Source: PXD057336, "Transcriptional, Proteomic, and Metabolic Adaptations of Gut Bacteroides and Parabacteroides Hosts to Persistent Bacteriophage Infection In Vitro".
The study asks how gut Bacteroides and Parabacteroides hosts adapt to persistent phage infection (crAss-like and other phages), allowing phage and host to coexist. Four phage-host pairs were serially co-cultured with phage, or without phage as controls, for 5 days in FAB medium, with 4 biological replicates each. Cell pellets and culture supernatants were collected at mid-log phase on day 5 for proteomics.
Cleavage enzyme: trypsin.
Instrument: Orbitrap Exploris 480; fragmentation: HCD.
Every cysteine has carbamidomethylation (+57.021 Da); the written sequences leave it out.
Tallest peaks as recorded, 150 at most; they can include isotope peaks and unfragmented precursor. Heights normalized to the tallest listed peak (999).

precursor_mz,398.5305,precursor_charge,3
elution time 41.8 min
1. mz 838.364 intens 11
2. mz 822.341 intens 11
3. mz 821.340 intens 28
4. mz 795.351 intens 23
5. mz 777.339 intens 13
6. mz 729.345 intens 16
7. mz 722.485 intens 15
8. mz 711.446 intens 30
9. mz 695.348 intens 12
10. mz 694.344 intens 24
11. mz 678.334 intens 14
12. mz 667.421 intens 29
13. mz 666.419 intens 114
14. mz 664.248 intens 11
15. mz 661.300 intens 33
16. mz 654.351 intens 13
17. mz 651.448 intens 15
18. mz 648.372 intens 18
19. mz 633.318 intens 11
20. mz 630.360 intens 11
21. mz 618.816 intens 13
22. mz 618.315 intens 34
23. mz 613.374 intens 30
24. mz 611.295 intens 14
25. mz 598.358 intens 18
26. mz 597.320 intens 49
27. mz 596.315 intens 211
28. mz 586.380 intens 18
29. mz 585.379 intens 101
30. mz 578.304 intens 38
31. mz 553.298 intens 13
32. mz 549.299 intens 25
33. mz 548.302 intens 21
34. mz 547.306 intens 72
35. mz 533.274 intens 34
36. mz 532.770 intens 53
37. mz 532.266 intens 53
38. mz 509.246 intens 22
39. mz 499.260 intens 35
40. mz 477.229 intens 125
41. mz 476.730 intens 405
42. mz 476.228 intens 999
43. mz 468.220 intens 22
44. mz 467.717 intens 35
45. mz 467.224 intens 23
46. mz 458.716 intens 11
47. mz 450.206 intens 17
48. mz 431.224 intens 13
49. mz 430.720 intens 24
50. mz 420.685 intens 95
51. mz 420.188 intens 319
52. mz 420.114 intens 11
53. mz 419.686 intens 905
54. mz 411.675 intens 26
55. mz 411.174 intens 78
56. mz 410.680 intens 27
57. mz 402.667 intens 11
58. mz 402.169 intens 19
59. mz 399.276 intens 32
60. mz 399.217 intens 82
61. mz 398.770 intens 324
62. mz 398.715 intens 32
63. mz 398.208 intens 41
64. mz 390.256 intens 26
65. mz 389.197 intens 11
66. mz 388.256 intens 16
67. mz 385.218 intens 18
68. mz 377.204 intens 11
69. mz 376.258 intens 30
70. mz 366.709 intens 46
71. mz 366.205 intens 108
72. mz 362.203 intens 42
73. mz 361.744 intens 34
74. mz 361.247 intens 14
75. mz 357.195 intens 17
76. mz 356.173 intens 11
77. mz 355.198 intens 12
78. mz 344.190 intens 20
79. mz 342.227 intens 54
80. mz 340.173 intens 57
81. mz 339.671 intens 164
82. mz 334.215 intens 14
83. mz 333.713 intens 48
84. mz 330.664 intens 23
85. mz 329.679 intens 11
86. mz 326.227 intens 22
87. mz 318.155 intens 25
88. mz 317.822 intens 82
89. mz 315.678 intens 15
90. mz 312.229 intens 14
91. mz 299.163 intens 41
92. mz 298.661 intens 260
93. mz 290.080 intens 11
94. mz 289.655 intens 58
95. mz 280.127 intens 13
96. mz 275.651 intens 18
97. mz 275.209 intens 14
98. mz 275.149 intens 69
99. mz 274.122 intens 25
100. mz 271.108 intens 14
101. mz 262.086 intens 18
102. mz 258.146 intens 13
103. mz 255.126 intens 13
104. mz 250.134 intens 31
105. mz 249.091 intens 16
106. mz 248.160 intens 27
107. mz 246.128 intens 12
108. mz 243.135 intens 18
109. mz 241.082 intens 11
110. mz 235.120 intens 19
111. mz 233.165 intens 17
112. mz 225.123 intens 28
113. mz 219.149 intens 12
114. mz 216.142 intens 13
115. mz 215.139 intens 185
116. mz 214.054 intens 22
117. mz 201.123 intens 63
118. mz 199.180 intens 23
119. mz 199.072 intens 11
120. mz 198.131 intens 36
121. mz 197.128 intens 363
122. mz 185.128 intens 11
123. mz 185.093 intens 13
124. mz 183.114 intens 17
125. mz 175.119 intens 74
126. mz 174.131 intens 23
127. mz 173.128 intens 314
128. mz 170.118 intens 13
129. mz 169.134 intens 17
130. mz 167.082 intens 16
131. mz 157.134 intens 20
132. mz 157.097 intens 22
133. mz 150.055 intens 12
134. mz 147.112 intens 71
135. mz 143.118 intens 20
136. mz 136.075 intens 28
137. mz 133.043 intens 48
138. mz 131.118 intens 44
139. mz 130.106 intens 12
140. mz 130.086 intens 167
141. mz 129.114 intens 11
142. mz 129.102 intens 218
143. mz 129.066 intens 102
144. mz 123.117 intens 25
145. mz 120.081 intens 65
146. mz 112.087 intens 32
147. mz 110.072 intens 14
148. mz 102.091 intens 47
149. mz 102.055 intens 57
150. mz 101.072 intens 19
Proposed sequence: EILCESMRR (99%)
Modified residues: only the fixed ones
Elemental formula: C47H84N16O16S2
Mass error: +0.3 ppm
Observed mass: 1192.570 Da
Residues whose order the peaks leave open: S6-R8
Identified fragments:
| m/z | ion |
|---|---|
| 102.055 | a1 |
| 112.087 | R-NH3 immonium |
| 129.114 | R immonium |
| 133.043 | C(cam) immonium |
| 175.119 | y1 |
| 215.139 | a2 |
| 216.142 | a2 isotope |
| 225.123 | b2-H2O |
| 243.135 | b2 |
| 246.128 | int(LC-CO) |
| 262.086 | int(CE-CO) |
| 274.122 | int(LC) |
| 275.149 | y4²⁺ |
| 275.651 | y4²⁺ isotope |
| 280.127 | y6³⁺ |
| 290.080 | int(CE) |
| 317.822 | y7³⁺ |
| 318.155 | y7³⁺ isotope |
| 330.664 | y5-H2O²⁺ |
| 339.671 | y5²⁺ |
| 340.173 | y5²⁺ isotope |
| 410.680 | y6-H2O²⁺ |
| 411.174 | y6-NH3²⁺ |
| 411.675 | y6-NH3²⁺ isotope |
| 419.686 | y6²⁺ |
| 420.188 | y6²⁺ isotope |
| 420.685 | y6²⁺ 2nd isotope |
| 467.224 | y7-H2O²⁺ |
| 467.717 | y7-NH3²⁺ |
| 468.220 | y7-NH3²⁺ isotope |
| 476.228 | y7²⁺ |
| 476.730 | y7²⁺ isotope |
| 477.229 | y7²⁺ 2nd isotope |
| 532.266 | y4-NH3 |
| 532.770 | y8²⁺ |
| 533.274 | y8²⁺ isotope |
| 678.334 | y5 |
| 821.340 | y6-NH3 |
| 822.341 | y6-NH3 isotope |
| 838.364 | y6 |